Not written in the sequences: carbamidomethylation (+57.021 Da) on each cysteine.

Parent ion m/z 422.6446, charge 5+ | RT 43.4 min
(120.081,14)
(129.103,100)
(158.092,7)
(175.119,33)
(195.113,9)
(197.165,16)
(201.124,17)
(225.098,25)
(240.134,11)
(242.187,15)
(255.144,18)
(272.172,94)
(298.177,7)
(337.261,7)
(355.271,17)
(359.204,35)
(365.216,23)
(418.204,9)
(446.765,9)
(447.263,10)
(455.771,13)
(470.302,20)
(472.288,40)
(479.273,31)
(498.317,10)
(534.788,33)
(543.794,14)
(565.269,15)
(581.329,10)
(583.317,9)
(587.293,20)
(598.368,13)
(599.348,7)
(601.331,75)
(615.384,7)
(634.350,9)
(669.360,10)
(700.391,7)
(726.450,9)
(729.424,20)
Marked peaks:
175.12,y1+ +R
272.17,y2+ +P
359.20,y3+ +S
472.29,y4+ +L
601.33,y5+ +E
729.42,y6+ +K
365.22,y6++
479.27,y8++ +DL
543.79,y9++ +E
242.19,b2+ +KL
355.27,b3+ +L
470.30,b4+ +D
726.45,b6+ +QK
455.77,b8++ +PS
634.35,b11++ +LED
158.09,y1-NH3+
255.14,y2-NH3+
583.32,y5-H2O+
534.79,y9-H2O++
337.26,b3-H2O+
581.33,b5-NH3+
446.77,b8-H2O++
447.26,b8-NH3++
201.12,int(SL)
298.18,int(PSL)
Best candidate: KLLDQKPSLEDLKELSPR [99%]
Elemental formula: C93H161N25O30 | Calculated monoisotopic mass: 2108.1841 Da | Precursor error: +1.2 ppm | Matched intensity: 68% | From protein: Probable E3 ubiquitin-protein ligase HERC6 (HERC6, Q8IVU3) | Position in protein: 786-803 | Organism: Homo sapiens

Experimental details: Sample origin: Homo sapiens. Digest: trypsin. Precursors were fragmented using HCD.